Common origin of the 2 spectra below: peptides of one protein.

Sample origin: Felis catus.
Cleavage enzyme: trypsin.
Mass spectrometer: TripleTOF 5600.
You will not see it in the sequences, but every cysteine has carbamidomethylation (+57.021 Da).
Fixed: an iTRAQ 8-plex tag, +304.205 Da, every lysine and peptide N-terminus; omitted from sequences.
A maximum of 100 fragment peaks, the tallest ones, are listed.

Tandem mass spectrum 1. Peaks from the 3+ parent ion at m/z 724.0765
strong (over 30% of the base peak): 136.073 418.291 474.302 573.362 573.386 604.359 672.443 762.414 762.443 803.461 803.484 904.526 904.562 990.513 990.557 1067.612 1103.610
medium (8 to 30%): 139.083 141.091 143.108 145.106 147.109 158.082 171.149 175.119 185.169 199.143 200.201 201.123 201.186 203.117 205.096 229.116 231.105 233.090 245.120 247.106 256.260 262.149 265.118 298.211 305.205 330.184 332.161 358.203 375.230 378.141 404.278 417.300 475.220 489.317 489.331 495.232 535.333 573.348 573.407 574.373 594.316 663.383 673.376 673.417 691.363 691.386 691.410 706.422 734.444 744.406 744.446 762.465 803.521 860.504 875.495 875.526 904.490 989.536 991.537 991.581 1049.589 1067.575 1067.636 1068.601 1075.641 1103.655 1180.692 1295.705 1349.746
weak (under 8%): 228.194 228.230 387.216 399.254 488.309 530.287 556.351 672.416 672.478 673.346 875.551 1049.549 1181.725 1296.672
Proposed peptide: LADSAIDLYTMVVVLSR
Probability: 99%
Fragment matches:
b7: 990.557
y8: 904.526
y6: 672.443
b3: 604.359
imm. Y: 136.073
y4: 474.302
b1: 418.291
y5: 573.362
b5: 762.443
b8: 1103.610
y7: 803.484
y1: 175.119
b4: 691.386
b4-H2O: 673.376
int(TMV): 332.161
b2: 489.331
y9: 1067.575
int(MVV): 330.184
y2-NH3: 245.120
int(YT): 265.118
b5-H2O: 744.406
int(LS): 201.123
y2: 262.149
b6: 875.526
y3-NH3: 358.203
int(VV): 199.143
y11: 1295.705
y3: 375.230
int(VV-CO): 171.149
int(ID): 229.116
b10-H2O: 1349.746
y10: 1180.692
int(VVV): 298.211
int(YT-H2O): 247.106
y9-H2O: 1049.589
y5-NH3: 556.351

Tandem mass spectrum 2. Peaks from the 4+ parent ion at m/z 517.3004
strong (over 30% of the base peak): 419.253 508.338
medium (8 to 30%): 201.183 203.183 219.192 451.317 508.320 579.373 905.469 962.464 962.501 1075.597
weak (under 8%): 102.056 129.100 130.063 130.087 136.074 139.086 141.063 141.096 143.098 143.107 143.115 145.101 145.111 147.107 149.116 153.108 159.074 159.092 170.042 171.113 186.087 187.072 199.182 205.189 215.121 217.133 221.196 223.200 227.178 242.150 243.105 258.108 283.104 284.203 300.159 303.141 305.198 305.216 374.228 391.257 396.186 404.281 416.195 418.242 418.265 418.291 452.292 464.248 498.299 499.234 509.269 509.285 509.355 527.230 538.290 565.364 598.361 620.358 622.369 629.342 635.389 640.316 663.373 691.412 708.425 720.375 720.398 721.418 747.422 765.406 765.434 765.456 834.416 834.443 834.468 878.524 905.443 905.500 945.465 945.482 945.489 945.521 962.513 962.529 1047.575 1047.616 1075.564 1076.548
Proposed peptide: NPFGNAGLLLGEAGK
Probability: 99%
Fragment matches:
b1: 419.253
y2: 508.338
y1: 451.317
b7: 962.501
y3: 579.373
b6: 905.469
b8: 1075.597
int(GE): 187.072
y5: 765.434
a1: 391.257
b5: 834.443
b3: 663.373
y6: 878.524
b4: 720.398
b7-NH3: 945.465
int(GL): 171.113
y4: 708.425
a3: 635.389
b2-H2O: 498.299
imm. E: 102.056
int(AGL): 242.150
int(GEA): 258.108
int(NA): 186.087
y5-H2O: 747.422

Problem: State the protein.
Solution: Very long-chain specific acyl-CoA dehydrogenase, mitochondrial (ACADVL, A0ABI7XNW4).

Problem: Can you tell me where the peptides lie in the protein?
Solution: NPFGNAGLLLGEAGK (521-535), LADSAIDLYTMVVVLSR (596-612).

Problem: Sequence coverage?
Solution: Out of 683 residues, 32; that is 5%.